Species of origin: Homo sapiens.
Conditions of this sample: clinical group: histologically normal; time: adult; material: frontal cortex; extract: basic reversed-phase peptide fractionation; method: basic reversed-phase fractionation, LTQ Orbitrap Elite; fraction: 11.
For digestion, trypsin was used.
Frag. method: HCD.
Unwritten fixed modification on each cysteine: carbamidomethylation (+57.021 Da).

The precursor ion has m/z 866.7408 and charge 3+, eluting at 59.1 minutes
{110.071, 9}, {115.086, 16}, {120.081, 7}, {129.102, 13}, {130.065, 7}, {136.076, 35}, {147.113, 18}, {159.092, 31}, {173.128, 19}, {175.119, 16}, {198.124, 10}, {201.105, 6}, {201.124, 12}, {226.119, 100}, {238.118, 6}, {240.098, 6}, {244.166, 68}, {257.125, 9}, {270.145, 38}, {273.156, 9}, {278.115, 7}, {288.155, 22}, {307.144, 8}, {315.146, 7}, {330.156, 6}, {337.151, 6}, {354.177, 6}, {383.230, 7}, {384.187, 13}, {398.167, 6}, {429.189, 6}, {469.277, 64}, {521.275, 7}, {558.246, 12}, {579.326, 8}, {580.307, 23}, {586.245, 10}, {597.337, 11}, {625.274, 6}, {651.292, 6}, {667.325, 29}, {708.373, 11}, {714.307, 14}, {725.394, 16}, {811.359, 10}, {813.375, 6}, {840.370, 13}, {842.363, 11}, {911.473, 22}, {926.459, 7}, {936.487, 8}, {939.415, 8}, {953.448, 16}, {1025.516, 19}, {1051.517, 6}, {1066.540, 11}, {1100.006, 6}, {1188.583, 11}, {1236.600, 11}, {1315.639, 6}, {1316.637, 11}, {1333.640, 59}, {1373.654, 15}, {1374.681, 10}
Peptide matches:
1) ASPQPMGGGWQQGGAYNWQQPQPK 90%
Calculated monoisotopic mass: 2597.1870 Da
Error: +5.2 ppm
Backbone bonds with an ion: 11 of 23
Species: Homo sapiens
Annotation:
| m/z | ion |
|---|---|
| 244.166 | y2+ |
| 469.277 | y4+ |
| 136.076 | immonium Y |
| 159.092 | immonium W |
| 580.307 | y5-NH3+ |
| 911.473 | y7+ |
| 1025.516 | y8+ |
| 147.113 | y1+ |
| 725.394 | y6+ |
| 1373.654 | y12+ |
| 129.102 | y1-H2O+ |
| 384.187 | b4+ |
| 1188.583 | y9+ |
| 1316.637 | y11+ |
| 597.337 | y5+ |
| 708.373 | y6-NH3+ |
| 586.245 | int PMGGGW |
| 429.189 | int NWQ |
| 354.177 | int QQP |
| 651.292 | b7-H2O+ |
| 238.118 | b3-H2O+ |